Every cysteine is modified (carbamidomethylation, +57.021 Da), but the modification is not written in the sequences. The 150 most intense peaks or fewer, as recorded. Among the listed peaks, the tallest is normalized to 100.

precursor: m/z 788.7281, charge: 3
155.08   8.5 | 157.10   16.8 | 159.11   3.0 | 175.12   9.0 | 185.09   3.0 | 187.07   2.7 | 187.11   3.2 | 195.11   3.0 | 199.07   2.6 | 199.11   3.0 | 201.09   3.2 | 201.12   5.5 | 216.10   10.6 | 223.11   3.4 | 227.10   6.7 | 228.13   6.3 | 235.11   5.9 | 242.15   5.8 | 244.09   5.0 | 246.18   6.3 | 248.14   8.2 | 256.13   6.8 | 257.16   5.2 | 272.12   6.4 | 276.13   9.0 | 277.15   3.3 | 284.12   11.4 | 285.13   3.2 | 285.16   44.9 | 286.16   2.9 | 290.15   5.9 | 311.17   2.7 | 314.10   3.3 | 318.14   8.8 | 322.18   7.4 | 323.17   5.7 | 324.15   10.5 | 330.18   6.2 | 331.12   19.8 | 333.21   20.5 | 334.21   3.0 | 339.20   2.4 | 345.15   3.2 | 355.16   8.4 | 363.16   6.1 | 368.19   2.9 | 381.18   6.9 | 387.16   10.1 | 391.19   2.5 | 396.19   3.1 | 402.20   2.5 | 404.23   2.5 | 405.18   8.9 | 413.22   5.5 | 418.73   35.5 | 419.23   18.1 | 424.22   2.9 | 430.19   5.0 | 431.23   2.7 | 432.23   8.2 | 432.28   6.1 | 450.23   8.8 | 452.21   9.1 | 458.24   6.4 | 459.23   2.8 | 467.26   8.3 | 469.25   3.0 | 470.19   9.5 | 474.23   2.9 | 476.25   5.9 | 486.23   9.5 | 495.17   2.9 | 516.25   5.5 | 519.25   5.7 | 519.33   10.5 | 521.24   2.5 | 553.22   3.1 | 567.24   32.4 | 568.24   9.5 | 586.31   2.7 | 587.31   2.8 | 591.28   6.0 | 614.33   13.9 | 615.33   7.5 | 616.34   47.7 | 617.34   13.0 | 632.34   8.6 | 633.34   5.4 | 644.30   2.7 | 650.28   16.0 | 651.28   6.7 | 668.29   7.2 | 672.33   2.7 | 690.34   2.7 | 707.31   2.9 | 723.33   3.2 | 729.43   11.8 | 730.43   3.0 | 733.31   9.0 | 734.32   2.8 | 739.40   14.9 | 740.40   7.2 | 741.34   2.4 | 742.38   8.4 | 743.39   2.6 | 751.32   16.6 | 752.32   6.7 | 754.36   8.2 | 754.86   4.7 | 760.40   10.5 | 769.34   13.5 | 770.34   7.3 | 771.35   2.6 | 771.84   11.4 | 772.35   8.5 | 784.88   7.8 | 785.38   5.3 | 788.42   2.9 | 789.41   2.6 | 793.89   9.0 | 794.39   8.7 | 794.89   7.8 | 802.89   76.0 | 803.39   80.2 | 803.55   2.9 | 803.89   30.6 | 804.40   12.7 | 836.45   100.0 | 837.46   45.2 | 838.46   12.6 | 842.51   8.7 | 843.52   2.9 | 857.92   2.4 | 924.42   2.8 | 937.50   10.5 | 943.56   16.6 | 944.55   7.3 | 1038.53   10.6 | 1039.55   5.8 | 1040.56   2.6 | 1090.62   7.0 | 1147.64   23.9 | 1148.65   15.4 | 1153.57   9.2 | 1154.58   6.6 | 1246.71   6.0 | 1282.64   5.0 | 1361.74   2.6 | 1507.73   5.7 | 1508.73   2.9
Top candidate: GVQFSLQPPEGADTTPGYSVSVK, 0.99
PTMs: none; Precursor error: -0.9 ppm; Backbone bonds with an ion: 15 of 22; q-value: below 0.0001; Protein: Uncharacterized protein (SPO3652, Q5LMB1); Species: Ruegeria pomeroyi; Observed mass: 2363.162 Da; Residues the ladder does not order: G1-V2, P9-A12, G17-S19, V22-K23
Assigned peaks: y8 (836.45); y16^2+ isotope (803.39); y16^2+ (802.89); y8 isotope (837.46); b3 (285.16); y8^2+ (418.73); internal PPEGAD (567.24); y16^2+ 2nd isotope (803.89); y3 (333.21); y8^2+ isotope (419.23); b2 (157.10); y7 (739.40); b6-H2O (614.33); y16^2+ 3rd isotope (804.40); y8 2nd isotope (838.46); internal PEG (284.12); y10 (1038.53); y9 (937.50); b7 (760.40); internal PEGAD (470.19); internal PPEGAD isotope (568.24); y11 (1153.57); internal QPPE (452.21); y16-H2O^2+ (793.89); internal QF (276.13); internal PGYS (405.18); internal PGY (318.14); y16-H2O^2+ isotope (794.39); b6 (632.34); internal PG (155.08); b7-H2O (742.38); internal PEGA (355.16); b4 (432.23); internal QF-CO (248.14); y15^2+ (754.36); y16-H2O^2+ 2nd isotope (794.89); b6-H2O isotope (615.33); internal PPEG (381.18); internal TPG (256.13); internal PE (227.10); y11 isotope (1154.58); internal VQ (228.13); y2 (246.18); internal QFS (363.16); y4 (432.28); internal PGYSVS (591.28); internal FS (235.11); internal QFSL (476.25); internal LQ (242.15); y15 (1507.73); internal QPP (323.17); b5 (519.25); internal SL (201.12); b6 isotope (633.34); a3 (257.16); internal GAD (244.09); y15^2+ isotope (754.86); internal SV (187.11); internal PEG isotope (285.13); internal QFS-H2O (345.15); internal TP (199.11); internal SV-CO (159.11); y9^2+ (469.25); internal PP (195.11); y3 isotope (334.21); b3 isotope (286.16); y15 isotope (1508.73); internal EG (187.07); b7-H2O isotope (743.39); a4 (404.23); y17-H2O^2+ (857.92); internal LQP (339.20)

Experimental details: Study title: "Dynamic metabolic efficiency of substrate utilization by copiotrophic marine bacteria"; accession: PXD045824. Species in the dataset: Alteromonas macleodii and Ruegeria pomeroyi DSS-3. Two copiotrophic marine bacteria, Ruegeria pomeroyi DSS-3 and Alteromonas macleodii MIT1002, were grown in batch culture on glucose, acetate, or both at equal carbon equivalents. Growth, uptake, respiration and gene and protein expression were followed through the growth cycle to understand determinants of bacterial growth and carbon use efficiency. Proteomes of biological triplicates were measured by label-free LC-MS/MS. Conditions of this sample: strain: DSS-3; material: cells; medium: acetate. Protease used: trypsin. Spectrometer: Orbitrap Fusion.